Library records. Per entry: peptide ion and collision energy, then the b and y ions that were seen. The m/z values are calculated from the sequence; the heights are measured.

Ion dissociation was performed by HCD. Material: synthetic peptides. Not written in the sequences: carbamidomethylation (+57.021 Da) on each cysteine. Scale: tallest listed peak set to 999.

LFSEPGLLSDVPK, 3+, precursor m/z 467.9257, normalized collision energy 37
147.113 213 y1
244.166 999 y2
261.160 152 b2
343.234 189 y3
348.192 64 b3
463.271 104 y9 2+
477.234 56 b4
545.293 107 y5
658.377 183 y6
828.483 82 y8
925.535 43 y9

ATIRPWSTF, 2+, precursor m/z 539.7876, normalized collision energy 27
166.086 999 y1
173.092 193 b2
267.134 537 y2
354.166 46 y3
363.208 22 b6 2+
406.724 47 b7 2+
442.277 358 b4
457.248 127 b8 2+
539.330 35 b5
540.245 60 y4
637.298 150 y5
725.409 551 b6
793.399 210 y6
812.441 801 b7
906.483 405 y7
913.489 980 b8
1007.531 39 y8

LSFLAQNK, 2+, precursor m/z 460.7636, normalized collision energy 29
147.113 147 y1
201.123 232 b2
261.156 80 y2
348.192 52 b3
360.706 42 y6 2+
389.214 64 y3
404.222 50 y7 2+
460.251 999 y4
573.336 216 y5
720.404 279 y6
807.436 227 y7

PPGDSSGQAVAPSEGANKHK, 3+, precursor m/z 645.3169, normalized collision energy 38
147.113 45 y1
252.134 17 b3
284.172 141 y2
299.177 5 y5 2+
327.688 18 y6 2+
367.161 191 b4
412.267 49 y3
435.725 30 y8 2+
454.193 60 b5
484.251 281 y9 2+
519.770 57 y10 2+
526.310 51 y4
541.225 85 b6
597.347 29 y5
598.247 94 b7
654.368 178 y6
726.305 542 b8
783.411 105 y7
797.342 999 b9
870.443 268 y8
896.411 261 b10
967.496 637 y9
1038.533 177 y10
1137.601 9 y11
1208.638 8 y12

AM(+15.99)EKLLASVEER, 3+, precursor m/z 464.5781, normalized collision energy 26
175.119 173 y1
219.080 92 b2
266.640 116 y4 2+
304.162 285 y2
310.156 25 y5 2+
348.122 44 b3
351.696 48 b6 2+
387.215 32 b7 2+
430.731 34 b8 2+
433.204 999 y3
476.217 112 b4
522.806 44 y9 2+
532.273 463 y4
589.301 308 b5
619.305 966 y5
660.845 152 y11 2+
690.342 683 y6
702.385 299 b6
773.423 161 b7
803.426 104 y7
860.455 123 b8
916.510 35 y8

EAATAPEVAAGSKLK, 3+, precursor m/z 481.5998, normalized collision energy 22
147.113 12 y1
201.087 41 b2
260.197 6 y2
266.676 5 y5 2+
272.124 8 b3
302.195 19 y6 2+
337.713 34 y7 2+
373.172 3 b4
387.248 13 y8 2+
388.292 3 y3
444.209 8 b5
451.769 9 y9 2+
475.324 5 y4
500.295 999 y10 2+
532.345 54 y5
535.814 662 y11 2+
541.262 3 b6
586.338 363 y12 2+
592.301 2 b13 2+
603.382 54 y6
621.856 248 y13 2+
657.375 24 y14 2+
670.304 12 b7
674.420 49 y7
769.373 4 b8
773.488 18 y8
840.410 2 b9
902.531 6 y9
999.583 11 y10

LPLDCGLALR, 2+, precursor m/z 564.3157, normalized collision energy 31
175.119 45 y1
211.144 180 b2
288.203 14 y2
324.228 24 b3
345.192 9 y6 2+
359.240 38 y3
402.705 4 y7 2+
439.255 30 b4
459.247 16 y8 2+
472.324 12 y4
507.774 999 y9 2+
529.346 72 y5
599.286 5 b5
656.307 11 b6
689.376 166 y6
769.391 5 b7
804.403 385 y7
840.428 11 b8
917.487 348 y8
1014.540 127 y9

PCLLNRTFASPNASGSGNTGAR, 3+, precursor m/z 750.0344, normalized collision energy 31
175.119 174 y1
246.156 25 y2
258.091 620 b2
303.178 70 y3
371.175 294 b3
377.705 53 b6 2+
404.225 62 y4
428.229 108 b7 2+
484.259 56 b4
501.763 117 b8 2+
518.268 70 y5
537.282 229 b9 2+
544.758 574 y12 2+
575.290 228 y6
580.798 313 b10 2+
588.274 119 y13 2+
629.324 65 b11 2+
662.322 254 y7
686.346 277 b12 2+
719.343 849 y8
721.864 165 b13 2+
754.403 71 b6
765.380 43 b14 2+
806.375 999 y9
825.901 62 y17 2+
855.451 71 b7
877.412 535 y10
882.922 192 y18 2+
939.464 325 y19 2+
991.455 346 y11
996.006 532 y20 2+
1002.519 126 b8
1073.556 267 b9
1076.022 274 y21 2+
1088.508 383 y12
1160.588 519 b10
1175.540 80 y13
1246.577 60 y14
1371.684 41 b12
1442.721 30 b13

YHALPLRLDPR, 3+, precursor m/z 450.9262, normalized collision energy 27
175.119 46 y1
250.645 1 y4 2+
272.172 999 y2
291.655 1 b5 2+
301.130 280 b2
372.167 81 b3
387.199 1 y3
426.248 5 b7 2+
433.764 4 y7 2+
482.790 2 b8 2+
485.251 27 b4
490.306 7 y8 2+
500.283 1 y4
525.825 55 y9 2+
540.303 264 b9 2+
582.303 2 b5
594.354 4 y10 2+
695.388 1 b6

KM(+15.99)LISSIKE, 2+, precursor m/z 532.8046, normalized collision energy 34
148.060 683 y1
276.155 999 y2
389.222 106 b3
459.278 20 b8 2+
476.271 111 y4
502.306 132 b4
563.304 206 y5
589.338 111 b5
676.370 351 b6
789.454 479 b7
789.472 479 y7
936.507 115 y8

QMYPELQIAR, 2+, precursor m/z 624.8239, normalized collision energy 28
175.119 36 y1
246.156 37 y2
260.106 229 b2
359.240 47 y3
413.743 562 y7 2+
423.170 186 b3
487.299 93 y4
495.274 168 y8 2+
600.383 128 y5
729.425 90 y6
762.349 5 b6
826.478 999 y7
989.541 384 y8
1120.582 31 y9

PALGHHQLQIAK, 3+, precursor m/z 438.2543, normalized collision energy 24
147.113 449 y1
169.097 290 b2
218.150 67 y2
307.164 98 b6 2+
371.193 79 b7 2+
419.251 318 y7 2+
476.262 94 b5
487.780 72 y8 2+
491.764 440 b9 2+
516.291 283 y9 2+
548.307 212 b10 2+
572.833 804 y10 2+
583.825 224 b11 2+
608.352 999 y11 2+
613.320 70 b6
700.435 105 y6